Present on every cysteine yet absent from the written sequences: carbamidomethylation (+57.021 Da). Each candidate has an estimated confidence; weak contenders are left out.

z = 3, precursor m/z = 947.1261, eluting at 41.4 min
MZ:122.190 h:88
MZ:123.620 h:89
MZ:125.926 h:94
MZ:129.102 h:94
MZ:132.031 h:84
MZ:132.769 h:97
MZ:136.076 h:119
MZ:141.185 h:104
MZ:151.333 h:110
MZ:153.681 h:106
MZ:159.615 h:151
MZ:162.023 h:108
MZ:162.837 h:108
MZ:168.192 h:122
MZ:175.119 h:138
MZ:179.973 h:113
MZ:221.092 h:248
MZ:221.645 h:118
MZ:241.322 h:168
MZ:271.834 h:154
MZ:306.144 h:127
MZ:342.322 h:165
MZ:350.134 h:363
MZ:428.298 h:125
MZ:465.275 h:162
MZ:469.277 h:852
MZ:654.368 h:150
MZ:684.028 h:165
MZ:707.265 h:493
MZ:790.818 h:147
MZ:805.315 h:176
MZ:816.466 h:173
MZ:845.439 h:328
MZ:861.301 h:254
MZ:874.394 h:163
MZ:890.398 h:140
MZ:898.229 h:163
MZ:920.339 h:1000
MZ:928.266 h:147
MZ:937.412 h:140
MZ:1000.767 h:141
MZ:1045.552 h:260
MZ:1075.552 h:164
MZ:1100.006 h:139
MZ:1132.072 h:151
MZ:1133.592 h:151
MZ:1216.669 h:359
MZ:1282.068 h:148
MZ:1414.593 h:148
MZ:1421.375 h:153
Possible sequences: {"YGEVENVEFNSDGALGITVYHQNRK": "60%"}
Observed mass: 2838.356 Da
Annotated peaks:
- y6, 845.439
- y8, 1045.552
- b2, 221.092
- b3, 350.134
- y1-H2O, 129.102
- imm Y, 136.076

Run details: The sample analysed here came from Escherichia coli. Sample conditions: material: Fanconi anaemia monoubiquitin ligase complex; extract: SCX fractionation; fraction: SCX 25 to 28. Proteolysis: trypsin. Acquired on Q Exactive.